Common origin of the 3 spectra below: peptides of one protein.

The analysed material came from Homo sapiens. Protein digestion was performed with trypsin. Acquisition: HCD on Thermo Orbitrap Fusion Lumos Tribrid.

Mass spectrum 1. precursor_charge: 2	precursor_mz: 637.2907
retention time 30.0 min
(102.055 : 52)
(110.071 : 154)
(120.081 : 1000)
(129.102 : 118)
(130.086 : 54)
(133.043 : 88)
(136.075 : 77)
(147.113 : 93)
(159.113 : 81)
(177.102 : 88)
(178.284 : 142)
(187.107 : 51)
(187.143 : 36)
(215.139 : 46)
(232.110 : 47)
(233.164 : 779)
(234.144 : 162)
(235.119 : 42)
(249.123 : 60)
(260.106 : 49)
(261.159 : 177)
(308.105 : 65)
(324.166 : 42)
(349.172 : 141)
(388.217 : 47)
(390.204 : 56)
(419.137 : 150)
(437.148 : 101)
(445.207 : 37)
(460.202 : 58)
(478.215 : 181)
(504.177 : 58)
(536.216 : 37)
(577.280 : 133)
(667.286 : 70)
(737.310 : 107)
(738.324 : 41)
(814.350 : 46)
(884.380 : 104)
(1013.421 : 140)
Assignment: FIEFC[Carbamidomethyl]VEDSK
Probability: 0.99
Interpreted peaks:
(102.055 : 52) E immonium
(110.071 : 154) none
(120.081 : 1000) F immonium
(129.102 : 118) y1-H2O
(130.086 : 54) y1-NH3
(133.043 : 88) C(cam) immonium
(136.075 : 77) none
(147.113 : 93) y1
(159.113 : 81) none
(177.102 : 88) none
(178.284 : 142) none
(187.107 : 51) none
(187.143 : 36) none
(215.139 : 46) none
(232.110 : 47) internal-C[Carbamidomethyl]V-CO
(233.164 : 779) a2
(234.144 : 162) y2
(235.119 : 42) none
(249.123 : 60) none
(260.106 : 49) internal-C[Carbamidomethyl]V
(261.159 : 177) b2
(308.105 : 65) internal-FC[Carbamidomethyl]
(324.166 : 42) none
(349.172 : 141) y3
(388.217 : 47) none
(390.204 : 56) b3
(419.137 : 150) internal-EFC[Carbamidomethyl]-H2O
(437.148 : 101) internal-EFC[Carbamidomethyl]
(445.207 : 37) none
(460.202 : 58) y4-H2O
(478.215 : 181) y4
(504.177 : 58) internal-C[Carbamidomethyl]VED
(536.216 : 37) internal-EFC[Carbamidomethyl]V
(577.280 : 133) y5
(667.286 : 70) none
(737.310 : 107) y6
(738.324 : 41) none
(814.350 : 46) none
(884.380 : 104) y7
(1013.421 : 140) y8

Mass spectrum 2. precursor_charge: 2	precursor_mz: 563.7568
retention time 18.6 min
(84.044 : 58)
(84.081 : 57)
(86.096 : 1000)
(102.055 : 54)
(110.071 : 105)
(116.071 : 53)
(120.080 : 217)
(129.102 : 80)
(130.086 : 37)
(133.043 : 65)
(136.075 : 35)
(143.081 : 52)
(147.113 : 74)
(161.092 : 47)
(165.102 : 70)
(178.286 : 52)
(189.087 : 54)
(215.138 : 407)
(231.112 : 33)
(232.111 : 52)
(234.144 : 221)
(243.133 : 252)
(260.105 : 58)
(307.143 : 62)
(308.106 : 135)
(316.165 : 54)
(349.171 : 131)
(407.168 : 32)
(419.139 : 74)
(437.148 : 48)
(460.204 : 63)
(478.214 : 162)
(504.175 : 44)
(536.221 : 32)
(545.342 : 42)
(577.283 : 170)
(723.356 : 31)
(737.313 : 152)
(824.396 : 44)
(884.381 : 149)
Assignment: IEFC[Carbamidomethyl]VEDSK
Probability: 0.99
Interpreted peaks:
(84.044 : 58) E-H2O immonium
(84.081 : 57) K-NH3 immonium
(86.096 : 1000) L/I immonium
(102.055 : 54) E immonium
(110.071 : 105) none
(116.071 : 53) none
(120.080 : 217) F immonium
(129.102 : 80) y1-H2O
(130.086 : 37) y1-NH3
(133.043 : 65) C(cam) immonium
(136.075 : 35) none
(143.081 : 52) none
(147.113 : 74) y1
(161.092 : 47) none
(165.102 : 70) none
(178.286 : 52) none
(189.087 : 54) none
(215.138 : 407) a2
(231.112 : 33) none
(232.111 : 52) internal-C[Carbamidomethyl]V-CO
(234.144 : 221) y2
(243.133 : 252) b2
(260.105 : 58) internal-C[Carbamidomethyl]V
(307.143 : 62) none
(308.106 : 135) internal-FC[Carbamidomethyl]
(316.165 : 54) none
(349.171 : 131) y3
(407.168 : 32) none
(419.139 : 74) internal-EFC[Carbamidomethyl]-H2O
(437.148 : 48) internal-EFC[Carbamidomethyl]
(460.204 : 63) y4-H2O
(478.214 : 162) y4
(504.175 : 44) internal-C[Carbamidomethyl]VED
(536.221 : 32) internal-EFC[Carbamidomethyl]V
(545.342 : 42) none
(577.283 : 170) y5
(723.356 : 31) none
(737.313 : 152) y6
(824.396 : 44) none
(884.381 : 149) y7

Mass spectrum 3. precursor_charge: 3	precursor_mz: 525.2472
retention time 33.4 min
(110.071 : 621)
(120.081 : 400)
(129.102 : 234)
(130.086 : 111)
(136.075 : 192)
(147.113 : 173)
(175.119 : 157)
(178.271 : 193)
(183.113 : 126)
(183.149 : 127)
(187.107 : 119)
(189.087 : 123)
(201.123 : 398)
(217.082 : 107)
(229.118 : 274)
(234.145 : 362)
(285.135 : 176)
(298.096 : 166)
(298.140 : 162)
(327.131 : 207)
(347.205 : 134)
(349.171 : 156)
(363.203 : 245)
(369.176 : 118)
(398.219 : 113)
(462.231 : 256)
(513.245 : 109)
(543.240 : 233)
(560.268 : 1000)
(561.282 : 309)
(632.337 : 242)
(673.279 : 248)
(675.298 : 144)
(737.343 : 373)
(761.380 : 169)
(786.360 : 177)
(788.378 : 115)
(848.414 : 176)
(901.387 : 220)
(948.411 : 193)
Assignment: IDLFHC[Carbamidomethyl]IDPNDSK
Probability: 0.99
Interpreted peaks:
(110.071 : 621) H immonium
(120.081 : 400) F immonium
(129.102 : 234) y1-H2O
(130.086 : 111) y1-NH3
(136.075 : 192) none
(147.113 : 173) y1
(175.119 : 157) none
(178.271 : 193) none
(183.113 : 126) none
(183.149 : 127) none
(187.107 : 119) none
(189.087 : 123) none
(201.123 : 398) a2
(217.082 : 107) none
(229.118 : 274) b2
(234.145 : 362) y2
(285.135 : 176) internal-FH
(298.096 : 166) internal-HC[Carbamidomethyl]
(298.140 : 162) none
(327.131 : 207) internal-DPN
(347.205 : 134) none
(349.171 : 156) y3
(363.203 : 245) none
(369.176 : 118) none
(398.219 : 113) internal-LFH
(462.231 : 256) none
(513.245 : 109) internal-DLFH
(543.240 : 233) y9++
(560.268 : 1000) y5
(561.282 : 309) none
(632.337 : 242) none
(673.279 : 248) none
(675.298 : 144) y6
(737.343 : 373) none
(761.380 : 169) none
(786.360 : 177) b6
(788.378 : 115) y7
(848.414 : 176) none
(901.387 : 220) none
(948.411 : 193) y8

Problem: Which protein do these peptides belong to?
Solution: Prostaglandin E synthase 3 (PTGES3, Q15185).

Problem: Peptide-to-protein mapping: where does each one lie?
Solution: FIEFCVEDSK (16-25), IEFCVEDSK (17-25), IDLFHCIDPNDSK (53-65).

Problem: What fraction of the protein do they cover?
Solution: Together they cover 23 out of 160 residues (14%).